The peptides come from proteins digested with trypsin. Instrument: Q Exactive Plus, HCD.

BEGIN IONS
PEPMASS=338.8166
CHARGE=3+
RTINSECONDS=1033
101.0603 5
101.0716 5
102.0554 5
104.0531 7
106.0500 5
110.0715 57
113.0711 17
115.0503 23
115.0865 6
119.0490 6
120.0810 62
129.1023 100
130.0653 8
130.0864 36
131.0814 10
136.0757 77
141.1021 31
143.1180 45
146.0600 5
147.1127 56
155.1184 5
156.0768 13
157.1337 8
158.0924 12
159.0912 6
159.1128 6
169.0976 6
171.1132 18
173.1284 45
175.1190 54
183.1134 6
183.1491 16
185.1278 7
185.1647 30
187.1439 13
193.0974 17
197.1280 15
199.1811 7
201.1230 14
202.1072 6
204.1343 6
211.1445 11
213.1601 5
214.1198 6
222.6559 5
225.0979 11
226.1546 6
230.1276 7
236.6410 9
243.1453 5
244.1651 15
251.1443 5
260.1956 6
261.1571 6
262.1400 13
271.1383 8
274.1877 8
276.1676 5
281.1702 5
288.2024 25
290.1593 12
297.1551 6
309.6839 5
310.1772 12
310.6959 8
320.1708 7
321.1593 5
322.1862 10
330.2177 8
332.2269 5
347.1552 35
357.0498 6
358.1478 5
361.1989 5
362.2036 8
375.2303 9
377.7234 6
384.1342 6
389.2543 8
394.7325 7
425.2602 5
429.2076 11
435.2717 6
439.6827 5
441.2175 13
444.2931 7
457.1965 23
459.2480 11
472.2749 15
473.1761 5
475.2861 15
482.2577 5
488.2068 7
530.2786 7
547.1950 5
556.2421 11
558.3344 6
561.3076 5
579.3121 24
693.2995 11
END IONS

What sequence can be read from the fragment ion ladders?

A precursor at m/z 338.8166 with charge 3+ means a neutral mass of 1013.428 Da.

Beginning at water plus a proton (19.018), read the y ions from the C-terminus:
y1 147.1127: +128.0949 = K
y2 310.1772: +163.0645 = Y
y3 441.2175: +131.0403 = M
y4 556.2421: +115.0246 = maybe D
y5 693.2995: +137.0574 = H
Last y -> MH+ (whole peptide): 321.14 = an unassigned stretch

That gives (321.14 Da)H(115.0246 Da)MYK; these steps do not settle the rest.

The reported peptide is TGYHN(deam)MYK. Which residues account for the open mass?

321.14: TGY, 321.132 by calculation
115.0246: N(deam), 115.027 by calculation
The peptide's calculated mass is 1013.428 Da.

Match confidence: very high, 99%
Marked peaks: 147.11 [y1], 310.18 [y2], 441.22 [y3], 556.24 [y4], 693.30 [y5], 347.16 [y5^2], 457.20 [y7^2], 129.10 [y1-H2O], 130.09 [y1-NH3], 131.08 [a2], 358.15 [int(GYH)], 384.13 [int(HN(deam)M)], 473.18 [int(GYHN(deam))], 547.20 [int(YHN(deam)M)], 104.05 [imm(M)], 110.07 [imm(H)], 136.08 [imm(Y)]